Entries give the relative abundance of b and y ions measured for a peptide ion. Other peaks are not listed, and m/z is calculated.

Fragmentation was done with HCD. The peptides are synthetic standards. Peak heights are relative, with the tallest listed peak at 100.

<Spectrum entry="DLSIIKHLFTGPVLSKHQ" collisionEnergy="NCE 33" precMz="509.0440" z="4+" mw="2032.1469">
<mz_values>147.076 229.118 250.135 284.135 306.677 316.150 404.240 404.737 409.568 412.230 429.234 433.248 455.254 460.782 483.772 497.953 499.262 534.316 535.647 542.318 557.306 573.342 602.353 612.346 613.351 613.848 661.877 682.378 711.411 711.415 746.425 802.967 807.472 808.468 865.489 920.556 966.537 1113.605 1225.694 1226.689</mz_values>
<intensity_values>40 58 8 80 18 25 4 55 1 19 6 36 9 5 29 6 95 3 18 3 23 18 70 100 78 33 7 31 29 29 14 19 3 22 19 4 14 5 2 3</intensity_values>
<annotation>"y1" "b2" "y4 2+" "y2" "y5 2+" "b3" "b7 2+" "y7 2+" "y11 3+" "y3" "b4" "y8 2+" "y12 3+" "b8 2+" "y9 2+" "y13 3+" "y4" "b9 2+" "y14 3+" "b5" "y10 2+" "y15 3+" "y16 3+" "y5" "b11 2+" "y11 2+" "b12 2+" "y12 2+" "b13 2+" "y6" "y13 2+" "y14 2+" "b7" "y7" "y8" "b8" "y9" "y10" "b11" "y11"</annotation>
</Spectrum>

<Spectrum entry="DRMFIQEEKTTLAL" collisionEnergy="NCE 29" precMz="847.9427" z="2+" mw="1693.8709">
<mz_values>132.102 203.139 272.135 550.244 639.811 663.328 690.335 746.877 782.395 790.429 791.387 920.429 1049.472 1177.567</mz_values>
<intensity_values>12 18 10 22 42 59 38 18 45 36 100 44 58 29</intensity_values>
<annotation>"y1" "y2" "b2" "b4" "b10 2+" "b5" "b11 2+" "b12 2+" "b13 2+" "y13 2+" "b6" "b7" "b8" "b9"</annotation>
</Spectrum>

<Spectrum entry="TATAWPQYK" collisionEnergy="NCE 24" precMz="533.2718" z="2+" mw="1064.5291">
<mz_values>147.113 173.092 274.140 310.176 345.177 361.187 396.706 447.229 482.748 531.256 535.287 721.367 756.367 792.404 893.452 919.431 964.489</mz_values>
<intensity_values>9 83 22 7 16 11 2 35 6 13 100 57 2 34 67 2 3</intensity_values>
<annotation>"y1" "b2" "b3" "y2" "b4" "y5 2+" "y6 2+" "y7 2+" "y8 2+" "b5" "y4" "y5" "b7" "y6" "y7" "b8" "y8"</annotation>
</Spectrum>

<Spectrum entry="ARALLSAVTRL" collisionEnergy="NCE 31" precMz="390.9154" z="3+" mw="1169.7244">
<mz_values>132.102 228.146 299.183 389.251 412.267 488.319 525.351 559.356 646.388</mz_values>
<intensity_values>90 24 30 89 96 100 55 47 50</intensity_values>
<annotation>"y1" "b2" "b3" "y3" "b4" "y4" "b5" "y5" "y6"</annotation>
</Spectrum>

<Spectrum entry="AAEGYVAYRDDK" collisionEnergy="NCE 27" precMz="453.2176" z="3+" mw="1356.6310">
<mz_values>143.081 147.113 262.140 272.124 348.669 377.167 384.188 433.722 515.254 533.268 543.764 608.286 643.804 696.331 767.368 825.378 866.437 1086.521</mz_values>
<intensity_values>36 10 22 3 2 2 13 14 12 3 70 100 37 9 25 5 11 2</intensity_values>
<annotation>"b2" "y1" "y2" "b3" "y5 2+" "y3" "y6 2+" "y7 2+" "y8 2+" "y4" "y9 2+" "y10 2+" "y11 2+" "y5" "y6" "b8" "y7" "y9"</annotation>
</Spectrum>

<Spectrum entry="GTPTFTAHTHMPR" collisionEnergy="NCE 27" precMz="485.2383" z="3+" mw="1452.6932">
<mz_values>159.076 175.119 270.639 272.172 321.163 389.693 403.212 425.211 475.735 540.271 549.269 599.793 605.293 640.298 641.319 648.319 778.378 849.415 950.463</mz_values>
<intensity_values>19 3 3 8 8 5 8 6 15 25 57 66 12 2 12 100 9 4 4</intensity_values>
<annotation>"b2" "y1" "y4 2+" "y2" "y5 2+" "y6 2+" "y3" "y7 2+" "y8 2+" "y4" "y9 2+" "y10 2+" "b6" "b12 2+" "y5" "y11 2+" "y6" "y7" "y8"</annotation>
</Spectrum>